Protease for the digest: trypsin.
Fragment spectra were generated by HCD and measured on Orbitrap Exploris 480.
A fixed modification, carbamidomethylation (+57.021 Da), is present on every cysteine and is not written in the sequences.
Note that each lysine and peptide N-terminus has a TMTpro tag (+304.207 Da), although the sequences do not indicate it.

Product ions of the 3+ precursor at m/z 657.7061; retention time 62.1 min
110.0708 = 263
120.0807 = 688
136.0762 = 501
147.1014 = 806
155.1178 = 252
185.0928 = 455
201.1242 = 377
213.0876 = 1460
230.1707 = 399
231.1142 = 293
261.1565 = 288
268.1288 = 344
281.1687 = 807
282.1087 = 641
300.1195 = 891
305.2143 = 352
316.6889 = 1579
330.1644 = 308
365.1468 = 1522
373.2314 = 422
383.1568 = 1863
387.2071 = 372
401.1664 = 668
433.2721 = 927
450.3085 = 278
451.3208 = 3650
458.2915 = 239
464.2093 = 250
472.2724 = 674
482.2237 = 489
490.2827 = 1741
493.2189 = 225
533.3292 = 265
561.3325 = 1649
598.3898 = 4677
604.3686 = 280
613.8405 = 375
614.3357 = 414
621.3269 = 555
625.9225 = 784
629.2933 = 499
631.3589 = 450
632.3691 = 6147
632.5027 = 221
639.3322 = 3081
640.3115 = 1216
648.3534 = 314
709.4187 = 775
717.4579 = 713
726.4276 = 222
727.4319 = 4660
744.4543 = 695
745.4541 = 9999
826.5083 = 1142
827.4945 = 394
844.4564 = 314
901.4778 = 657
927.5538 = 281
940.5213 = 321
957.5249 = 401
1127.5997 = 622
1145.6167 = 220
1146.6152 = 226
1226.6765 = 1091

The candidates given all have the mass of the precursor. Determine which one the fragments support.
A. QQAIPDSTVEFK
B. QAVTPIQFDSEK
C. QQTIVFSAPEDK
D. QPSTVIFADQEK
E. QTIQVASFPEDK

Candidate A.

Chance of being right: 99%
Peaks accounted for:
451.32 → y1 +K
598.39 → y2 +F
727.43 → y3 +E
826.51 → y4 +V
927.55 → y5 +T
1226.68 → y8 +PDS
613.84 → y8(2+)
433.27 → b1 +Q
561.33 → b2 +Q
632.37 → b3 +A
745.45 → b4 +I
957.52 → b6 +PD
1145.62 → b8 +ST
709.42 → y3-18
1127.60 → b8-18
604.37 → a3
717.46 → a4
185.09 → int PD-28
201.12 → int TV
213.09 → int PD
282.11 → int PDS-18
300.12 → int PDS
330.16 → int TVE
401.17 → int PDST
120.08 → imm(F)
305.21 → whole tag
614.34 → y8(2+) M+1
1146.62 → b8 M+1